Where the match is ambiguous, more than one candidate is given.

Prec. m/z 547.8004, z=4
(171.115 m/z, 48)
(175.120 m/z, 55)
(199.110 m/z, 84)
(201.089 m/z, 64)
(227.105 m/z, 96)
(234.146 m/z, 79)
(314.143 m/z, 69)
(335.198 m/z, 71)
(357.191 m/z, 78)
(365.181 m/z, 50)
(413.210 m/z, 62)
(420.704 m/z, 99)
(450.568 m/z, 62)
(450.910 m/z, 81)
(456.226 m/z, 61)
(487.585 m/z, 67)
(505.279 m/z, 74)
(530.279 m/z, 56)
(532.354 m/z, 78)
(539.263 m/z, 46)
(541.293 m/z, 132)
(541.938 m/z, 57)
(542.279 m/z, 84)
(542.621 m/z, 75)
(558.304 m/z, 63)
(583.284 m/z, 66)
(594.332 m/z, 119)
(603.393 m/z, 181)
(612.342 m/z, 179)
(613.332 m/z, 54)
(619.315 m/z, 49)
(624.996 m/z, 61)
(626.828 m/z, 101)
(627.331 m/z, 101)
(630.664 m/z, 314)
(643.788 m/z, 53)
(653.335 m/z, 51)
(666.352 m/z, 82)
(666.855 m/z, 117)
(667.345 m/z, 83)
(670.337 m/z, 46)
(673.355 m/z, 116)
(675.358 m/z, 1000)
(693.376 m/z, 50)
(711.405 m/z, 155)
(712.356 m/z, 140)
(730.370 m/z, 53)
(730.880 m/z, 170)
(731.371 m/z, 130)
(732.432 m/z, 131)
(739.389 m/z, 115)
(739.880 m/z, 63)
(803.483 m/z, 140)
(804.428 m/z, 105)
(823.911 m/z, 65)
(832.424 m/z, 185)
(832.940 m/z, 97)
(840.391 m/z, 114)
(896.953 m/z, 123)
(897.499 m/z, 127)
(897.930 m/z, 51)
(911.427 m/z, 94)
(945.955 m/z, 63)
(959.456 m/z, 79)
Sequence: GIKPESVQPHRPTTNPNTSK 0.99
Backbone bonds with an ion: 11 of 19
Taxon: Homo sapiens
Matched peaks: y12++ at 675.358 | y17+++ at 630.664 | y15++ at 832.424 | b6 at 612.342 | y13-NH3++ at 730.880 | b7 at 711.405 | y16++ at 896.953 | b6-H2O at 594.332 | y12-NH3++ at 666.855 | y18+++ at 673.355 | y13++ at 739.389 | y11++ iso1 at 627.331 | y11++ at 626.828 | internal PE at 227.105 | internal PT at 199.110 | y12-H2O++ at 666.352 | y2 at 234.146 | y3 at 335.198 | y15-NH3++ at 823.911 | y10++ at 558.304 | y12+++ at 450.568 | y13-H2O++ at 730.370 | b2 at 171.115

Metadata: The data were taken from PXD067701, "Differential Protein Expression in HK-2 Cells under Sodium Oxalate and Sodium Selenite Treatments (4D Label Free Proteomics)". The sample material stems from Homo sapiens. The protease here was trypsin. Recorded with HCD fragmentation (instrument: Q Exactive).